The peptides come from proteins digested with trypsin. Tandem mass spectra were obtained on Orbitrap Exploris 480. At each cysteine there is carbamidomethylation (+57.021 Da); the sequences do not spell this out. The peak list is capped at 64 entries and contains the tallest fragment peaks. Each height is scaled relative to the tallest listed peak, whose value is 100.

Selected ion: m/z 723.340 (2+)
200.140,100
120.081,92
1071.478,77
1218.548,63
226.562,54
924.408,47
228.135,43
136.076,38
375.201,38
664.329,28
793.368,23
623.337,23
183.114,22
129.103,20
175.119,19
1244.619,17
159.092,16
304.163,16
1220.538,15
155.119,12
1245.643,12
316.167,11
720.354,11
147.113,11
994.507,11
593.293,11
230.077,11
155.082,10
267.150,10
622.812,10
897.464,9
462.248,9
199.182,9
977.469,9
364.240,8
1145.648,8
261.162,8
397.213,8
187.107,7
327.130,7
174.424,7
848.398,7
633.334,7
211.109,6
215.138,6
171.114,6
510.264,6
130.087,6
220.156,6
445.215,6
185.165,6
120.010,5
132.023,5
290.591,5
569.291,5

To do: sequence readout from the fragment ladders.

The precursor at m/z 723.340, charge 2+, has a neutral mass of 1444.665 Da.

Starting from water plus a proton (19.018), the y series reads from the C-terminus:
y1 175.119: +156.101 = R
y3 462.248: +287.129 = tentatively M + R, or T + W, order unknown
y4 593.293: +131.045 = M
y5 664.329: +71.036 = A
y6 793.368: +129.039 = E
y7 924.408: +131.040 = M
y8 1071.478: +147.070 = F
y9 1218.548: +147.070 = F
From the final y ion to the full peptide (MH+): 227.12 = tentatively A + R, or L/I + N, or Q + V, order unknown

b fragments, read from the N-terminus, starting with one proton (1.007):
b2 228.135: +227.128 = tentatively A + R, or L/I + N, or Q + V, order unknown
b3 375.201: +147.066 = F

That gives <227.128>FFMEAM<287.129>R; these steps do not settle the rest.

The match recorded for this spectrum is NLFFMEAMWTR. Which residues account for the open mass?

- NL: calculated 227.127, observed 227.128
- WT: calculated 287.127, observed 287.129
Its calculated mass is 1444.663 Da, and the precursor gives 1444.665.

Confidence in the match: near certain
Annotation: 200.140 a2 | 120.081 F immonium | 1071.478 y8 | 1218.548 y9 | 924.408 y7 | 228.135 b2 | 375.201 b3 | 664.329 y5 | 793.368 y6 | 175.119 y1 | 159.092 W immonium | 593.293 y4 | 462.248 y3 | 261.162 LF internal | 211.109 b2-NH3 | 445.215 y3-NH3